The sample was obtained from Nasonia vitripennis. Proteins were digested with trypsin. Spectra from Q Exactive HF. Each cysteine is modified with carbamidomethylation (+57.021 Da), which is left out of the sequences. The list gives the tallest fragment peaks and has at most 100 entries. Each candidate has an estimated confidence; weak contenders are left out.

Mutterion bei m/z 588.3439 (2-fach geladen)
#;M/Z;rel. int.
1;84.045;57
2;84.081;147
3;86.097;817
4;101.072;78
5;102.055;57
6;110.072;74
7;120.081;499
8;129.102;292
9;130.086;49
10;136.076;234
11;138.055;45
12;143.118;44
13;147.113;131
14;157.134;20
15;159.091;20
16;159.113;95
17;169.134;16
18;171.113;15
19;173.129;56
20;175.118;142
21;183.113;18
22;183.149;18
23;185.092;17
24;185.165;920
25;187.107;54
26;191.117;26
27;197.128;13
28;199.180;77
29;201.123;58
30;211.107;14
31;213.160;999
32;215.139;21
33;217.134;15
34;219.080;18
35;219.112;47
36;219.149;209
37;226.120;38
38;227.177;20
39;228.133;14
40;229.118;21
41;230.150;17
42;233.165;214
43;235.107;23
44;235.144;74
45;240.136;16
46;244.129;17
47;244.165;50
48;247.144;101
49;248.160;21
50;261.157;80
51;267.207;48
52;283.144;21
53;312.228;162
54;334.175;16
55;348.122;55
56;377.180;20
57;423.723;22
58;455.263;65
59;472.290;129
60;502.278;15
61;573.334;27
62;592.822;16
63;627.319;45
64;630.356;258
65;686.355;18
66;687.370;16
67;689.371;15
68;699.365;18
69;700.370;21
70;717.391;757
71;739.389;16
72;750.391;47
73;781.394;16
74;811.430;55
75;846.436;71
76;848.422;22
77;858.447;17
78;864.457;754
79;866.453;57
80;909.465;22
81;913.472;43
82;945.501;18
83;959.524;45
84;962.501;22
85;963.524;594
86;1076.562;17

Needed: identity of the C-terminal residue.
Arginine (R).

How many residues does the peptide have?
Residues: 11.

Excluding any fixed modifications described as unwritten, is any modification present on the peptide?
None to report.

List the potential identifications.
VIVFSGTPSLR, firm

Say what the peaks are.
| m/z | ion |
|---|---|
| 86.097 | imm. L/I |
| 120.081 | imm. F |
| 173.129 | internal SL-CO |
| 175.118 | y1+ |
| 183.113 | internal SL-H2O |
| 185.092 | internal PS |
| 185.165 | a2+ |
| 201.123 | internal SL |
| 213.160 | b2+ |
| 219.149 | internal VF-CO |
| 235.107 | internal FS |
| 247.144 | internal VF |
| 312.228 | b3+ |
| 334.175 | internal VFS |
| 423.723 | y8-H2O++ |
| 455.263 | y4-NH3+ |
| 472.290 | y4+ |
| 573.334 | y5+ |
| 630.356 | y6+ |
| 717.391 | y7+ |
| 864.457 | y8+ |
| 963.524 | y9+ |